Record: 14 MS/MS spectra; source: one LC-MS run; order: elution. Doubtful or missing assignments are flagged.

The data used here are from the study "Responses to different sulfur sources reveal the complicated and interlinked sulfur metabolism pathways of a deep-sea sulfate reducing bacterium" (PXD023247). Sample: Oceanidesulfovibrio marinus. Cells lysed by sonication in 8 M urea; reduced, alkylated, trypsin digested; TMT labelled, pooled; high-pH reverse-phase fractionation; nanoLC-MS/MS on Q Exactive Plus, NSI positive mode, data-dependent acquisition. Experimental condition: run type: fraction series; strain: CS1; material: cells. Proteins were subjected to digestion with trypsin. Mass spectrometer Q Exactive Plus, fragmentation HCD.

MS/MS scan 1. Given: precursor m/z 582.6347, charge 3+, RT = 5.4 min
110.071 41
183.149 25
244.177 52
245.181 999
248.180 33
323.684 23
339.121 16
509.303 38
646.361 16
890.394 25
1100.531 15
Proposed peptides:
- [+229.1629]-AAHHPIAGNDTAEGR, 0.60
Assigned peaks: 110.071 imm. H, 509.303 b3, 890.394 y9, 323.684 b4²⁺, 646.361 b4, 1100.531 y11

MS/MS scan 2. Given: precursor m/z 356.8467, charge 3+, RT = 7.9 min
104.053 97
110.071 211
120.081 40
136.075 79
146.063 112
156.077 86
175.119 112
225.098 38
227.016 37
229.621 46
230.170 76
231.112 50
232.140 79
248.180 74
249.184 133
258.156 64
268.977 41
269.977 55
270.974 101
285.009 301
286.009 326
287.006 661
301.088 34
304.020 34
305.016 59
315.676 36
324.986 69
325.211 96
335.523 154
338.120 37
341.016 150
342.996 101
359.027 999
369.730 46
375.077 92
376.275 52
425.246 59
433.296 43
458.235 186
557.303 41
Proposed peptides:
- MGVSHVPEGR, 0.60
Assigned peaks: 110.071 imm. H, 458.235 y4, 175.119 y1, 104.053 imm. M, 232.140 y2, 229.621 y4²⁺, 557.303 y5

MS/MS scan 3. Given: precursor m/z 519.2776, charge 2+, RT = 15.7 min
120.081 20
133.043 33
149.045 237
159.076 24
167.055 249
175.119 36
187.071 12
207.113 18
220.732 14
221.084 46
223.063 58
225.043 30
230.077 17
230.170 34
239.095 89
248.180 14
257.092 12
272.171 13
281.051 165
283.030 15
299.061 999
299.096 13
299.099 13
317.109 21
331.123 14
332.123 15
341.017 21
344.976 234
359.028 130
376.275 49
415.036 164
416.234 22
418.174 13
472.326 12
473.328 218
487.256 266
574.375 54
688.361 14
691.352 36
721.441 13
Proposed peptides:
- GGDSFTPK[+229.1629], 0.85
Assigned peaks: 473.328 y2, 574.375 y3, 376.275 y1, 230.170 tag ion, 317.109 b4, 120.081 imm. F, 230.077 b3, 721.441 y4, 299.099 b4-H2O

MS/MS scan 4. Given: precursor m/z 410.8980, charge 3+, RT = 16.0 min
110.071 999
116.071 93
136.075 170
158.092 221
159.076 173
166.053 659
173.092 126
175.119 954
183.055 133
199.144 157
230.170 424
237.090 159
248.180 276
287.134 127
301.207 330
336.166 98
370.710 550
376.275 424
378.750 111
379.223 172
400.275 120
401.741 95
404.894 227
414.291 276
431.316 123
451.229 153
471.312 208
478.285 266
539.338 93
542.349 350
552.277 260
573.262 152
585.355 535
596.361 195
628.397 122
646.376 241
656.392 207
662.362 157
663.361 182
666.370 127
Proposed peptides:
- [+229.1629]-ALQHTFER, 0.99
Assigned peaks: 110.071 imm. H, 175.119 y1, 230.170 tag ion, 542.349 b3, 301.207 b1, 414.291 b2, 552.277 y4, 404.894 parent-H2O³⁺, 158.092 y1-NH3, 451.229 y3, 287.134 y2-NH3, 336.166 y5-H2O²⁺

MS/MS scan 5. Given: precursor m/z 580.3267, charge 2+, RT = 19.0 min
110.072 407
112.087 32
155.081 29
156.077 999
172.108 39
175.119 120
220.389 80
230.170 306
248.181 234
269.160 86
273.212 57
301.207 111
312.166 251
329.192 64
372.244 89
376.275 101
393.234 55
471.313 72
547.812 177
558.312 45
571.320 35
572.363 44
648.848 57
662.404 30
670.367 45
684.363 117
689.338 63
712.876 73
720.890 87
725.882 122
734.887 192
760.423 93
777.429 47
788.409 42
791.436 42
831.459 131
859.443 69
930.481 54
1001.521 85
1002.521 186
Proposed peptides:
- [+229.1629]-AAVTMGAPGR, 0.99
Assigned peaks: 230.170 tag ion, 312.166 y3-NH3, 831.459 b7, 175.119 y1, 301.207 b1, 760.423 b6, 372.244 b2, 471.313 b3, 859.443 y9, 329.192 y3, 689.338 y7, 273.212 a1, 572.363 b4, 788.409 y8, 571.320 parent-H2O²⁺, 112.087 imm. R-NH3

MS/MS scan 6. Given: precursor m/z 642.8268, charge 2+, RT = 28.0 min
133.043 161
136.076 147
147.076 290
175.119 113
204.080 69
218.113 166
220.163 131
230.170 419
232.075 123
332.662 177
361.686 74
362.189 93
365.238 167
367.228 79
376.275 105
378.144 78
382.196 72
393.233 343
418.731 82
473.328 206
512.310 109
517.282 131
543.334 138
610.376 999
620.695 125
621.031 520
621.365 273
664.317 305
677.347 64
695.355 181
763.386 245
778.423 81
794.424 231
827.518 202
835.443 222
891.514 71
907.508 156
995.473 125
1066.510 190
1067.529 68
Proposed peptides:
- [+229.1629]-SYQSVIC[+57.0215]AQ, 0.95
Assigned peaks: 230.170 tag ion, 147.076 y1, 794.424 b5, 695.355 b4, 218.113 y2, 133.043 imm. C(cam), 907.508 b6, 136.076 imm. Y, 378.144 y3, 1067.529 b7, 677.347 b4-H2O

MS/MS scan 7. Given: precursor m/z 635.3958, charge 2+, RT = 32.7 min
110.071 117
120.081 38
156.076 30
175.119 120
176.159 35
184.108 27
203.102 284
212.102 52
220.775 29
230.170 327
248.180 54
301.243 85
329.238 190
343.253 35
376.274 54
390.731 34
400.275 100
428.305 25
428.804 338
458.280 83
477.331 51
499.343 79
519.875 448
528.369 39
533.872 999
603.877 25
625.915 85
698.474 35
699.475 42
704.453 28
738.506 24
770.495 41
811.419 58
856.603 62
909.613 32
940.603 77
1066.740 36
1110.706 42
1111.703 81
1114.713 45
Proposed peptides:
- [+229.1629]-TLYSISK[+229.1629], 0.20
- [+229.1629]-LDRLGLTPR, 0.05
More than one peptide fits the precursor and some of the fragments.
Assigned peaks for the first candidate: 230.170 tag ion, 376.274 y1

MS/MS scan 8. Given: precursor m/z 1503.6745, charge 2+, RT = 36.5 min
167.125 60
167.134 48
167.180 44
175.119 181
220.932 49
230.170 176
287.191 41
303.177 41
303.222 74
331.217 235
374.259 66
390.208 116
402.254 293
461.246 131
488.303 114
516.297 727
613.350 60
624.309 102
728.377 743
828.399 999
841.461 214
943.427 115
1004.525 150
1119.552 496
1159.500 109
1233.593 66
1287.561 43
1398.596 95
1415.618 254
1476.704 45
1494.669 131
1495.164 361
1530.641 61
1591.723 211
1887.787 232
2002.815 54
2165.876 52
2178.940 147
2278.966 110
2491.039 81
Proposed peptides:
- [+229.1629]-TANPDLYDNGWDQQSEDGFYASQR, 0.99
Assigned peaks: 828.399 y7, 728.377 b5, 516.297 b3, 1119.552 b8, 1495.164 parent-NH3²⁺, 402.254 b2, 1415.618 y12, 331.217 b1, 1887.787 y16, 841.461 b6, 1591.723 b12, 175.119 y1, 230.170 tag ion, 1004.525 b7, 2178.940 b17, 461.246 y4, 1494.669 parent-H2O²⁺, 390.208 y3, 943.427 y8, 488.303 a3, 2278.966 y19, 1159.500 y10, 624.309 y5, 1398.596 y12-NH3, 2491.039 y21, 303.222 a1, 1233.593 b9, 374.259 a2, 1530.641 y13, 613.350 b4, 2002.815 y17, 2165.876 y18, 1476.704 b11, 1287.561 y11, 303.177 y2

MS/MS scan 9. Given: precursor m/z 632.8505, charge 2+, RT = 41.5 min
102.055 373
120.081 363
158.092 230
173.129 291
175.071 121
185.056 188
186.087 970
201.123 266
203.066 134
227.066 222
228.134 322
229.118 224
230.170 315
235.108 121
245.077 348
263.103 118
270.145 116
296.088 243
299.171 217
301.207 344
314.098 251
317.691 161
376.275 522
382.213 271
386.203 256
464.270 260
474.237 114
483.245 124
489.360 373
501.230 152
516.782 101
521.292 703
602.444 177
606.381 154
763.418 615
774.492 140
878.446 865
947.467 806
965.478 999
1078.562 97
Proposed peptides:
- IDFDGDLLK[+229.1629], 0.80
Assigned peaks: 376.275 y1, 489.360 y2, 120.081 imm. F, 230.170 tag ion, 201.123 a2, 229.118 b2, 602.444 y3, 774.492 y5

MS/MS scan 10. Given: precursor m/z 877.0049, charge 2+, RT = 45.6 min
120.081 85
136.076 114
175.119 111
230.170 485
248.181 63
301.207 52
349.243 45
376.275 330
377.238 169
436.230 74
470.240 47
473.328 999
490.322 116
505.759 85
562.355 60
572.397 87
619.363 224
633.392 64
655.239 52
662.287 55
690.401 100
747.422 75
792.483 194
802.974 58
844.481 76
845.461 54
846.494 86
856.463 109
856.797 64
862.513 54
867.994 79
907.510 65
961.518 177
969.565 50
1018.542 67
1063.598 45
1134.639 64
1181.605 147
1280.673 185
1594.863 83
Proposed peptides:
- [+229.1629]-FLEAGVDGYVPK[+229.1629], 0.99
Assigned peaks: 473.328 y2, 230.170 tag ion, 376.275 y1, 619.363 b3, 792.483 y5, 1280.673 b10, 961.518 b7, 377.238 b1, 1181.605 b9, 490.322 b2, 136.076 imm. Y, 690.401 b4, 572.397 y3, 846.494 b6, 120.081 imm. F, 867.994 parent-H2O²⁺, 747.422 b5, 1018.542 b8, 907.510 y6, 1134.639 y9, 1063.598 y8, 349.243 a1

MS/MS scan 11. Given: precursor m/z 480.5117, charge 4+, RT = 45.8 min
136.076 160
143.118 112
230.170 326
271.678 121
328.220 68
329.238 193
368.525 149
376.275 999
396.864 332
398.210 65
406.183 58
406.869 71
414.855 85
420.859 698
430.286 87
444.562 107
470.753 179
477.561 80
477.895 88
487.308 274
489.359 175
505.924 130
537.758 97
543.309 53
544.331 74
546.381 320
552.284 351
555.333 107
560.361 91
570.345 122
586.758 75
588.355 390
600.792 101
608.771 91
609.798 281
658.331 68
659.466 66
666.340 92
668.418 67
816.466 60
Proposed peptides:
- [+229.1629]-VTGTLDYGADLGLK[+229.1629] with a calcium ion in place of two protons (+37.947 Da); the site is not settled, 0.90
Assigned peaks: 376.275 y1, 588.355 b4, 552.284 y8²⁺, 230.170 tag ion, 546.381 y3, 609.798 y9²⁺, 487.308 b3, 329.238 b1, 470.753 y7²⁺, 489.359 y2, 136.076 imm. Y, 570.345 b4-H2O, 600.792 y9-H2O²⁺, 666.340 y10²⁺, 560.361 a4, 430.286 b2, 659.466 y4, 398.210 y5-NH3²⁺, 816.466 b6

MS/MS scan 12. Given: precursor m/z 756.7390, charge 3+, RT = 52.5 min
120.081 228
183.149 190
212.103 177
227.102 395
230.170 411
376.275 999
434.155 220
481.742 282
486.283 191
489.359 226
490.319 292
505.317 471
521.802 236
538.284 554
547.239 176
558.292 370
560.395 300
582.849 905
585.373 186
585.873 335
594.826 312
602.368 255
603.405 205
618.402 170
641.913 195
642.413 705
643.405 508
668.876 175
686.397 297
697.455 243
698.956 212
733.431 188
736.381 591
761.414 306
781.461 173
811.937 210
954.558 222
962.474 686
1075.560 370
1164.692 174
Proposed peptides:
- [+229.1629]-IAVETVEAMAM[+15.9949]ASGGIDK[+229.1629] isolated at M+1, 0.20
- [+229.1629]-IAVETVEAM[+15.9949]AMASGGIDK[+229.1629] isolated at M+1, 0.15
The site of the modification is ambiguous.
Assigned peaks for the first candidate: 376.275 y1, 642.413 b4, 643.405 y4-H2O, 230.170 tag ion

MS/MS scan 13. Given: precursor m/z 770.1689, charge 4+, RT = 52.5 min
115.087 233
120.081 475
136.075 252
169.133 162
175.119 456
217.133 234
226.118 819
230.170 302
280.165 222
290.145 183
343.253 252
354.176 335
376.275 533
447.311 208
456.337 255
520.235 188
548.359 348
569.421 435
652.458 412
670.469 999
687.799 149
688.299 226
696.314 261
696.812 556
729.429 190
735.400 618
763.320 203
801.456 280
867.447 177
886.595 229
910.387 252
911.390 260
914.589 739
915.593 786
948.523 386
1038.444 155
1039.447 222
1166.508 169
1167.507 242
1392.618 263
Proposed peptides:
- [+229.1629]-LTVEEFPVTVIN[+0.9840]DSHGGELYVTAK[+229.1629], 0.75
Assigned peaks: 376.275 y1, 120.081 imm. F, 948.523 b6, 548.359 y3, 230.170 tag ion, 801.456 b5, 136.075 imm. Y, 343.253 b1, 447.311 y2, 867.447 y14²⁺

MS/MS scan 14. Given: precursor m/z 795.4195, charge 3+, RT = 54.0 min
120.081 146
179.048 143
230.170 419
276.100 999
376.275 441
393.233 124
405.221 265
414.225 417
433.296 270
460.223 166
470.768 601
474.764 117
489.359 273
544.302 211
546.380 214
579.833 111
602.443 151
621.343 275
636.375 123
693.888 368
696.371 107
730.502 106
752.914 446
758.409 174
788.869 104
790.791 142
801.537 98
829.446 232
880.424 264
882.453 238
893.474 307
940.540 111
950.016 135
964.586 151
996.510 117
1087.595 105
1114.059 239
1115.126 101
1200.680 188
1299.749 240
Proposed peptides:
- [+229.1629]-YLDGSDLPFSTEYVIGK[+229.1629] with a sodium ion in place of a proton (+21.982 Da) (unlocalised), 0.40
Assigned peaks: 752.914 y11²⁺, 376.275 y1, 230.170 tag ion, 621.343 b3, 433.296 y2, 880.424 b6, 882.453 y14²⁺, 546.380 y3, 120.081 imm. F, 393.233 b1, 996.510 y16²⁺, 696.371 y10²⁺